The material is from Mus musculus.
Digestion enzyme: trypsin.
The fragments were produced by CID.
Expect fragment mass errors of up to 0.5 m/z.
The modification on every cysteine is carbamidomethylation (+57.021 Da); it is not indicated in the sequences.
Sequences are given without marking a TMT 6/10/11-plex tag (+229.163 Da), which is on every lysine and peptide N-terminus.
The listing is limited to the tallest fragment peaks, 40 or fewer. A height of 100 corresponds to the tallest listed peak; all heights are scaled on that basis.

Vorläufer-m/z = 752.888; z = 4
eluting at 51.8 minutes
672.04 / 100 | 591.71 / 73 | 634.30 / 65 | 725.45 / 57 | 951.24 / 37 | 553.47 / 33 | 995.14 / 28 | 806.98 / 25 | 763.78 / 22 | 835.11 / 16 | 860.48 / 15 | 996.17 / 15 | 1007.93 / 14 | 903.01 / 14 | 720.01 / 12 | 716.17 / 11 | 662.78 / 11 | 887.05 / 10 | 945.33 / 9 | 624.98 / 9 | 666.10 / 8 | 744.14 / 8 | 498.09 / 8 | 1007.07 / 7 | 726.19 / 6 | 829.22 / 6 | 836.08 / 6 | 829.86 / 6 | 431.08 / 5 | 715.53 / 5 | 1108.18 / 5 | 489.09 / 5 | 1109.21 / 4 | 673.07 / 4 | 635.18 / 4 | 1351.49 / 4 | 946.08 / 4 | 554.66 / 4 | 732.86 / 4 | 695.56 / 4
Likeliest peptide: RVEVKPYVLDDQLCDECQGAR
Probability: 99%
Next best: none
PTMs: only the fixed ones
Monoisotopic mass: 3007.5261 Da
Explained intensity: 85%
Fragment matches: 672.04 = b13+++, 591.71 = b11+++, 634.30 = b12+++, 725.45 = b14+++, 951.24 = b12++, 553.47 = b10+++, 995.14 = y8, 806.98 = b16+++, 763.78 = b15+++, 835.11 = y7, 996.17 = y8 isotope, 1007.93 = b13++, 903.01 = b18+++, 720.01 = y6, 887.05 = b11++, 945.33 = b20+++, 666.10 = b7++ or b13-H2O+++, 498.09 = y8++, 829.22 = b10++, 836.08 = y7 isotope, 431.08 = y4, 715.53 = b8++, 1108.18 = y9, 1351.49 = y11